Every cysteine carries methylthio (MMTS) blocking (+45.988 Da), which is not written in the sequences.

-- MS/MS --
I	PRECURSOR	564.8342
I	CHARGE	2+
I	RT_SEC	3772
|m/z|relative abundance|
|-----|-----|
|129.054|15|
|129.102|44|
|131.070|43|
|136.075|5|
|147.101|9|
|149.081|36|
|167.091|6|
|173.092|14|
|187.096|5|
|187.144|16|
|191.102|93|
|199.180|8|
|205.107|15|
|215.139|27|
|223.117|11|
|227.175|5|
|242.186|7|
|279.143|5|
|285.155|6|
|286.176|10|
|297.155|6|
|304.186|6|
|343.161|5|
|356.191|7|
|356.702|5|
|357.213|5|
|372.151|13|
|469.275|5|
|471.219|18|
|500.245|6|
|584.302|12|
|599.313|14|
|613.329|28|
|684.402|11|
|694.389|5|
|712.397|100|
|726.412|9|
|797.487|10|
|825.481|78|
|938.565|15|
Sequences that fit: {"IKDAGGAVILTA": "very high, 99%"}
PTMs: none; Molecular formula: C50H89N13O16; Theoretical neutral mass: 1127.6550 Da; Error: -1.0 ppm; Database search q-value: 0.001
Labelled peaks:
mz,ion
712.397,b8+
191.102,y2+
825.481,b9+
613.329,b7+
215.139,int. LT
187.144,int. LT-CO
938.565,b10+
173.092,y2-H2O+
684.402,a8+
797.487,a9+
286.176,y3-H2O+
199.180,int. IL-CO
242.186,b2+
304.186,y3+
285.155,int. GGAV
357.213,b3+
227.175,int. IL
356.702,b8++
694.389,b8-H2O+

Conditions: Organism(s): Marchantia polymorpha. Digestion was done with trypsin. Note that the data were acquired on Orbitrap Exploris 480 with HCD fragmentation.